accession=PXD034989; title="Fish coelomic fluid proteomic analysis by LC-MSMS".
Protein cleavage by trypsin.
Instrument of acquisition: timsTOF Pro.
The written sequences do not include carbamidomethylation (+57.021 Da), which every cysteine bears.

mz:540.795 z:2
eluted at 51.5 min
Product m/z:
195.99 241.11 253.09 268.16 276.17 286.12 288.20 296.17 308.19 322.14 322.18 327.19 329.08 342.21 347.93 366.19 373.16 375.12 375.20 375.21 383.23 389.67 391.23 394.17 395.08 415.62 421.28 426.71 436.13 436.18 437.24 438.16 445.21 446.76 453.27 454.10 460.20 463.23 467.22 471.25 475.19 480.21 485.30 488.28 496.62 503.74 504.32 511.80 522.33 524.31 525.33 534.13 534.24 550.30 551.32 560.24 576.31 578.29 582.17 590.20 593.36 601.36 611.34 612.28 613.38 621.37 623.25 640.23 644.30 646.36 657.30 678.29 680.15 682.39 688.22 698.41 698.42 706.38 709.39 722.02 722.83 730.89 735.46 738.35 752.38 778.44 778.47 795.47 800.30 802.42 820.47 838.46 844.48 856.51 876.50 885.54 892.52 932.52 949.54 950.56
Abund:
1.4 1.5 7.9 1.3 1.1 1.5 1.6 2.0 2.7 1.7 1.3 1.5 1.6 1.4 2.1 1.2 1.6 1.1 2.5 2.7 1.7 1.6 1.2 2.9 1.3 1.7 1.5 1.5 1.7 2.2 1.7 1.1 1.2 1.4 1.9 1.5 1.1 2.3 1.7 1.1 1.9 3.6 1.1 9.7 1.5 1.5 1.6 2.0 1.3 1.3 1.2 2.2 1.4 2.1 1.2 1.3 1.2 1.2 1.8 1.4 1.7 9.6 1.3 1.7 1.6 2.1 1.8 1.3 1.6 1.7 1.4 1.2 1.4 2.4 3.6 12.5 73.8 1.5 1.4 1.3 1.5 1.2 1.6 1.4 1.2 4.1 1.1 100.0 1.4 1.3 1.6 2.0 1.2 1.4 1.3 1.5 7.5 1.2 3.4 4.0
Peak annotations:
375.20	y3 +EAR
488.28	y4 +L
601.36	y5 +L
698.42	y6 +P
795.47	y7 +P
892.52	y8 +P
446.76	y8(2+)
949.54	y9 +G
286.12	b3 +MGP
471.25	y4-NH3
778.44	y7-NH3
932.52	y9-NH3
421.28	internal-PPLL
453.27	internal-PLLE
524.31	internal-PLLEA
Best candidate: MGPPPLLEAR
P(correct): 0.99
Modifications: none
Chemical formula: C48H81N13O13S
Theoretical neutral mass: 1079.5798 Da
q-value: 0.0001
Precursor neutral mass: 1079.575 Da
Order not fixed by the main ion series: E8-R10